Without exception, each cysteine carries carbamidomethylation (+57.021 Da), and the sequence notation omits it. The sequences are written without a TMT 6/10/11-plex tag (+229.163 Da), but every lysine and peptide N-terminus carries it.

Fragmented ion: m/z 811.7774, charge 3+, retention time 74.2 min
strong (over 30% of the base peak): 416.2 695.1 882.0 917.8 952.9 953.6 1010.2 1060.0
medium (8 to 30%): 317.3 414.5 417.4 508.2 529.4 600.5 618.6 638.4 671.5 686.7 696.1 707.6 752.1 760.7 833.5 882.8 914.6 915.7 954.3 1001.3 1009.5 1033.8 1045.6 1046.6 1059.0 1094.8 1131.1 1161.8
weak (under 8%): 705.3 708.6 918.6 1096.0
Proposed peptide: AIGFSGASLQNLMNEAAIVAAR [almost certain, 99%]
Calculated monoisotopic mass: 2432.3049 Da; Precursor mass error: +2.3 ppm; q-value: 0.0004; Observed mass: 2432.310 Da
Labelled peaks: 317.3 is y3, 416.2 is y4, 417.4 is y4 isotope, 529.4 is y5, 600.5 is y6, 638.4 is b11^2+, 671.5 is y7, 695.1 is b12^2+, 760.7 is b13^2+, 833.5 is b7, 882.0 is b15^2+, 914.6 is y9, 915.7 is y9 isotope, 917.8 is b16^2+, 952.9 is b17^2+, 1009.5 is b18^2+, 1033.8 is b9, 1045.6 is y10, 1046.6 is y10 isotope, 1094.8 is b20^2+, 1161.8 is b10

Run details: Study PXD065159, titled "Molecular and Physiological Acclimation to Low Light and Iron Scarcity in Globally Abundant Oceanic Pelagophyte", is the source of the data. The sample originates from Pelagomonas calceolata. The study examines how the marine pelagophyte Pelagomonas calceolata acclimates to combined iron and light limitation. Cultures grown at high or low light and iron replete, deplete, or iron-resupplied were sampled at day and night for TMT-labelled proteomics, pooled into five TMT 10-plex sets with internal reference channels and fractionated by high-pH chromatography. Sample details: strain: CCMP1756; material: cells; medium: Aquil synthetic seawater; mixed conditions: iron replete, deplete and resupply at high and low light, day and night, plus pooled reference; fraction: 9. Proteins were proteolysed with trypsin. Fragment spectra were generated by CID and measured on LTQ Orbitrap Velos. Fragment m/z values are accurate only to about 0.5.